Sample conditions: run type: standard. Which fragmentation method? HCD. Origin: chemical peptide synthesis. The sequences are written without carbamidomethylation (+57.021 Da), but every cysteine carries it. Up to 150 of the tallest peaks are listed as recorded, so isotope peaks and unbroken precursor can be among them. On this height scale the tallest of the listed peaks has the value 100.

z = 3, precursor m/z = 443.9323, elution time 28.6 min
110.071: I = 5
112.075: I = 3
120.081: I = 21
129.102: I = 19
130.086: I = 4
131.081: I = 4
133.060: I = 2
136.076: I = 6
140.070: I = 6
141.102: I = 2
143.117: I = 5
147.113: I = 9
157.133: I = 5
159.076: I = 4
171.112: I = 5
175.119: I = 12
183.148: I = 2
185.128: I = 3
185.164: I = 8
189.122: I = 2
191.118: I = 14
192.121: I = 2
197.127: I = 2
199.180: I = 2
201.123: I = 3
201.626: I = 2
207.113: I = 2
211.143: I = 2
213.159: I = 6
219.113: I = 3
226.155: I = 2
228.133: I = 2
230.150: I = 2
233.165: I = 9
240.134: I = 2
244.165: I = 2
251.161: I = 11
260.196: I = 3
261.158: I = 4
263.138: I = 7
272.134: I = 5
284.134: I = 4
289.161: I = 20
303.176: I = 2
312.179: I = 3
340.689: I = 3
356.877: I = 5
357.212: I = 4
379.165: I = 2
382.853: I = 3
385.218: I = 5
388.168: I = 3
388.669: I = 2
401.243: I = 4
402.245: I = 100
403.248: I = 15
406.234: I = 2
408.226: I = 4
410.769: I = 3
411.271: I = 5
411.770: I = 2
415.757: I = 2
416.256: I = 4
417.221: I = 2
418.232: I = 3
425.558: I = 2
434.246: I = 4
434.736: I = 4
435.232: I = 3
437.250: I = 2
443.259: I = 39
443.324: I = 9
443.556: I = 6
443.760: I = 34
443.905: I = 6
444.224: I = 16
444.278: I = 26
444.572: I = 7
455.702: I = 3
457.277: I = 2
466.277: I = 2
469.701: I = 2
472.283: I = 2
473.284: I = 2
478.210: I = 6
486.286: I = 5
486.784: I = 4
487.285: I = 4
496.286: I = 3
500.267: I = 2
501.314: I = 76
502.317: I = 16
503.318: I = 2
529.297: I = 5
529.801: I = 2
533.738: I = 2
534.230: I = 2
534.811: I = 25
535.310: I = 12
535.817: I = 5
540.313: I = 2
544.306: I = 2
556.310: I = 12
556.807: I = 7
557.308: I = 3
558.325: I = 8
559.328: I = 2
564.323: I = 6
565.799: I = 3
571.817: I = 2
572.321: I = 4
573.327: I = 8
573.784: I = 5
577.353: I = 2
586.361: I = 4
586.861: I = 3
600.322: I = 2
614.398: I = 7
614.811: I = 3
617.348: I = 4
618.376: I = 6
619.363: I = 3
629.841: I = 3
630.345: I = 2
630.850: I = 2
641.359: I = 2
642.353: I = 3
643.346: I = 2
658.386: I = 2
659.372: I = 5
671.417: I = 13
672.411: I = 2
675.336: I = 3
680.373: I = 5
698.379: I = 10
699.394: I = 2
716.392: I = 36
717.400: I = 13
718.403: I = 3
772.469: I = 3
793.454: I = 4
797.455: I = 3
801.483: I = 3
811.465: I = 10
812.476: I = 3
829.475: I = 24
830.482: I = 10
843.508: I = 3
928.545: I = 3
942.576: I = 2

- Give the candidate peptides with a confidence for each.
  GTTKVATGLVLNR
Certainty: secure, 99%

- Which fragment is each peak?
  175.119	y1
289.161	y2
402.245	y3
501.314	y4
251.161	y4 2+
614.398	y5
671.417	y6
772.469	y7
843.508	y8
942.576	y9
586.361	y11 2+
159.076	b2
558.325	b6
659.372	b7
716.392	b8
829.475	b9
928.545	b10
272.134	y2-NH3
385.218	y3-NH3
577.353	y11-H2O 2+
540.313	b6-H2O
641.359	b7-H2O
698.379	b8-H2O
811.465	b9-H2O
406.234	b9-H2O 2+
131.081	a2
801.483	a9
143.117	internal-VA-CO
171.112	internal-VA
185.164	internal-LV-CO
213.159	internal-LV
228.133	internal-LN
230.150	internal-TK
403.248	y3 M+1
502.317	y4 M+1
503.318	y4 M+2
559.328	b6 M+1
586.861	y11 2+ M+1
717.400	b8 M+1
718.403	b8 M+2
812.476	b9-H2O M+1
830.482	b9 M+1

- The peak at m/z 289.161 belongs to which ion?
  m/z 289.161 represents y2, namely the last 2 residues (NR), charge 1+.

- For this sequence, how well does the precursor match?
  Theory gives m/z 443.9331; the error is then -1.9 ppm.

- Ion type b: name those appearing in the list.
  b2, b6, b7, b8, b9 and b10.

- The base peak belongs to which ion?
  The peak at m/z 402.245 is the ion y3, which here means the last 3 residues (LNR), charge 1+.